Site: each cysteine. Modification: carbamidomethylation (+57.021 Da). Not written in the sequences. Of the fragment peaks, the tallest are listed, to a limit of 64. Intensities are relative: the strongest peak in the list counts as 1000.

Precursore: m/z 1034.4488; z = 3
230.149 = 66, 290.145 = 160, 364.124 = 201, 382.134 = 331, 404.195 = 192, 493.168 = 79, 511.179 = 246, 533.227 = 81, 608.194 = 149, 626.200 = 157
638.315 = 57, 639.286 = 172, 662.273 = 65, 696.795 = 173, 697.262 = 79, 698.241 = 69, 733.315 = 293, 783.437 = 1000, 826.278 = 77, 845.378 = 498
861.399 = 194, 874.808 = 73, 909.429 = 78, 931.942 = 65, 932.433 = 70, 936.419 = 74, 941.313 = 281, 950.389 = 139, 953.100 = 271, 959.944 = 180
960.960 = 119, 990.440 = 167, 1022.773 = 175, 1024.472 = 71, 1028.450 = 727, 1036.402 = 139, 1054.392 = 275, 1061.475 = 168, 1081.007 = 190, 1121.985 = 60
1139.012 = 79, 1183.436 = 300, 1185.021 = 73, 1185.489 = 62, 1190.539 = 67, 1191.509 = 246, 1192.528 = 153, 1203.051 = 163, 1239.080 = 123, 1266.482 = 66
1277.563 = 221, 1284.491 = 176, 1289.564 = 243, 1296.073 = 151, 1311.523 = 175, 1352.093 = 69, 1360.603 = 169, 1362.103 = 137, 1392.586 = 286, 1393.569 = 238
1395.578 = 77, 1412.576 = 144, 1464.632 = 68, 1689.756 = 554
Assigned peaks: 290.145 = y2 +DR; 533.227 = y4 +NE; 662.273 = y5 +E; 733.315 = y6 +A; 861.399 = y7 +K; 990.440 = y8 +E; 1061.475 = y9 +A; 1190.539 = y10 +E; 1277.563 = y11 +S; 639.286 = y11^2; 1392.586 = y12 +D; 696.795 = y12^2; 1689.756 = y15 +PTV; 845.378 = y15^2; 909.429 = y16^2 +K; 959.944 = y17^2 +T; 1024.472 = y18^2 +E; 1081.007 = y19^2 +L; 1203.051 = y21^2 +ED; 1296.073 = y23^2 +DA; 1360.603 = y24^2 +E; 382.134 = b3 +EDH; 511.179 = b4 +E; 626.200 = b5 +D; 826.278 = b7 +AE; 941.313 = b8 +D; 1054.392 = b9 +L; 1183.436 = b10 +E; 1284.491 = b11 +T; 1412.576 = b12 +K; 1185.021 = b21^2; 1352.093 = y24-NH3^2; 364.124 = b3-H2O; 493.168 = b4-H2O; 608.194 = b5-H2O; 1036.402 = b9-H2O; 1266.482 = b11-H2O; 1395.578 = b12-NH3; 1028.450 = precursor-H2O^3; 230.149 = internal-TK
Shortlist:
* EDHEDAEDLETKPTVDSEAEKAENEDR [99%]
Chemical formula: C124H193N35O58
Monoisotopic mass: 3100.3229 Da
Mass error: +0.5 ppm
Neutral mass: 3100.325 Da

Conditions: The sample under study is from Homo sapiens. Sample details: strain: K562; treatment: none (nuclear proteome); extract: nuclear extract, FASP digest; method: label-free, SAX fractionation; fraction: SAX pH 3. Proteolysis was carried out with trypsin. The fragmentation method was HCD.